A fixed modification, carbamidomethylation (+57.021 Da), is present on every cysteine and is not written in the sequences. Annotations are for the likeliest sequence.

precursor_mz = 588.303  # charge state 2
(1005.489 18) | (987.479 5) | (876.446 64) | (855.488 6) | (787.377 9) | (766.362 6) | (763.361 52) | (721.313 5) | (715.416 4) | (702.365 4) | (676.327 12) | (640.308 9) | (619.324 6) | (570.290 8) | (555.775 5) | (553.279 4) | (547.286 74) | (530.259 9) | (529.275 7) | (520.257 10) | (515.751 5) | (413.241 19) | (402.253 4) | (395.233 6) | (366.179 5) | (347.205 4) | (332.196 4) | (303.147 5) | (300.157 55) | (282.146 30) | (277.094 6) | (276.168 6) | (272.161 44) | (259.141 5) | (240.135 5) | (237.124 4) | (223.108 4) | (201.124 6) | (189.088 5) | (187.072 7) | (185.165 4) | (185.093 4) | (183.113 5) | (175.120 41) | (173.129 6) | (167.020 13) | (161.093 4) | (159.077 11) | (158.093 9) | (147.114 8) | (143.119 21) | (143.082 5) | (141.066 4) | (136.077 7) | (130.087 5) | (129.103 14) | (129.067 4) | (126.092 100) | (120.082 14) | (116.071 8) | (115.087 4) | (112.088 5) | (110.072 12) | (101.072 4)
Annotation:
m/z 547.286: y5
m/z 876.446: y8
m/z 300.157: b2
m/z 763.361: y7
m/z 272.161: a2
m/z 175.120: y1
m/z 282.146: b2-H2O
m/z 143.119: a1
m/z 413.241: b3
m/z 1005.489: y9
m/z 676.327: y6
m/z 530.259: y5-NH3
m/z 158.093: y1-NH3
m/z 529.275: y5-H2O
m/z 201.124: int(LS)
m/z 276.168: y2
m/z 173.129: int(LS-CO)
m/z 395.233: b3-H2O
m/z 259.141: y2-NH3
m/z 189.088: int(ST)
m/z 183.113: int(LS-H2O)
m/z 987.479: y9-H2O
m/z 112.088: Imm-R-NH3
m/z 161.093: int(ST-CO)
m/z 185.093: int(PS)
Match: [Acetyl]-KELSEPSSTR
Reliability: 99%
PTMs: acetylation on the N-terminus
Calculated mass: 1174.5830 Da
Source protein: Carbamoyl-phosphate synthase [ammonia], mitochondrial (CPS1, P31327)
Species: Homo sapiens
Precursor neutral mass: 1174.591 Da
Order not fixed by the main ion series: P6-S8

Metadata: The biological source of the sample is Homo sapiens. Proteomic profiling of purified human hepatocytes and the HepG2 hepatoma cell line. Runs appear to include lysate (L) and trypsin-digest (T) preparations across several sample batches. Sample conditions: method: Q Exactive, LC-MS/MS. Enzyme used for proteolysis: trypsin. Spectra were acquired by HCD fragmentation.